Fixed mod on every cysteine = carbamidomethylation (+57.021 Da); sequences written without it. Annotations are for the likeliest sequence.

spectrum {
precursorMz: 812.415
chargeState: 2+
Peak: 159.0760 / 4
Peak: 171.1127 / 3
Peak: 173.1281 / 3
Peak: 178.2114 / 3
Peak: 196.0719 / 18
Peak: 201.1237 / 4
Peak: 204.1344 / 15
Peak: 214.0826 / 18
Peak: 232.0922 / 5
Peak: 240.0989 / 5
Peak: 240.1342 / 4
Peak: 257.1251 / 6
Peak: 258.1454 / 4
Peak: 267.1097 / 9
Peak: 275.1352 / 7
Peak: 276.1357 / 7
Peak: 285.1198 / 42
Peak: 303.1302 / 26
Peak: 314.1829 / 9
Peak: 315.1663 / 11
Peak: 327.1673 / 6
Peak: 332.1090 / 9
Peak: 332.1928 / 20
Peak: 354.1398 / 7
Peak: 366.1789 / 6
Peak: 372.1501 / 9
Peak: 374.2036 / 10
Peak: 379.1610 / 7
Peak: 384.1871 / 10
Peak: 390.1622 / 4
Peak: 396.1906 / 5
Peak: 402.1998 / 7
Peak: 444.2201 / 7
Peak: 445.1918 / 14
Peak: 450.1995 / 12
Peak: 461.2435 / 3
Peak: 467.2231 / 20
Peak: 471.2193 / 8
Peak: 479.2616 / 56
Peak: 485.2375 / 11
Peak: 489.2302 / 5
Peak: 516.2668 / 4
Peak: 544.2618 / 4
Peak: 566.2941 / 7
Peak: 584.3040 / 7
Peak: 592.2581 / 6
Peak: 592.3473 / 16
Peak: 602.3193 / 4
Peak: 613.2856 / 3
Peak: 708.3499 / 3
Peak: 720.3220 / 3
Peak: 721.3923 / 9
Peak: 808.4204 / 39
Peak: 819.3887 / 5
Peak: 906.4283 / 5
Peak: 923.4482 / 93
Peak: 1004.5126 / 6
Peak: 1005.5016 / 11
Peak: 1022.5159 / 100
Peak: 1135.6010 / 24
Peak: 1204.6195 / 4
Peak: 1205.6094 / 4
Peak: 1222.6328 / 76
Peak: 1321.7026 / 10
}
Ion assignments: 204.1344 y2 +GK, 332.1928 y3 +Q, 479.2616 y4 +F, 592.3473 y5 +I, 721.3923 y6 +E, 808.4204 y7 +S, 923.4482 y8 +N(+0.98), 1022.5159 y9 +V, 1135.6010 y10 +I, 1222.6328 y11 +S, 1321.7026 y12 +V, 232.0922 b3 +GSS, 303.1302 b4 +A, 402.1998 b5 +V, 489.2302 b6 +S, 602.3193 b7 +I, 314.1829 y3-H2O, 315.1663 y3-NH3, 906.4283 y8-NH3, 1004.5126 y9-H2O, 1204.6195 y11-H2O, 1205.6094 y11-NH3, 214.0826 b3-H2O, 285.1198 b4-H2O, 384.1871 b5-H2O, 471.2193 b6-H2O, 584.3040 b7-H2O, 275.1352 a4, 374.2036 a5, 159.0760 SA internal, 171.1127 AV internal, 173.1281 SI-CO internal, 201.1237 SI internal, 240.1342 SAV-H2O internal, 258.1454 SAV internal, 276.1357 FQ internal, 332.1090 N(+0.98)SE internal, 445.1918 N(+0.98)SEI internal
Sequence: GSSAVSIVN(+0.98)SEIFQGK
Confidence in the match: 99%
PTMs: deamidation on N9; Backbone bonds with an ion: 12 of 15; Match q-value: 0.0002; From protein: Peroxisomal multifunctional enzyme type 2 (LOC113504311, A0A7E5WQC5); Neutral mass: 1622.815 Da; Residues whose order the peaks leave open: G1-S3, G15-K16

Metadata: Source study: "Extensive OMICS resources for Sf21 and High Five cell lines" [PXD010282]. Organisms in this study: Spodoptera frugiperda and Trichoplusia ni. Recorded for this sample: strain: High Five; material: cells; extract: tryptic peptides, high pH reversed-phase prefractionated; method: MaxQuant Andromeda peak list, HCD FTMS. Enzyme used for proteolysis: trypsin. Where isotope peaks gave a fragment's charge, it was converted to its singly charged m/z.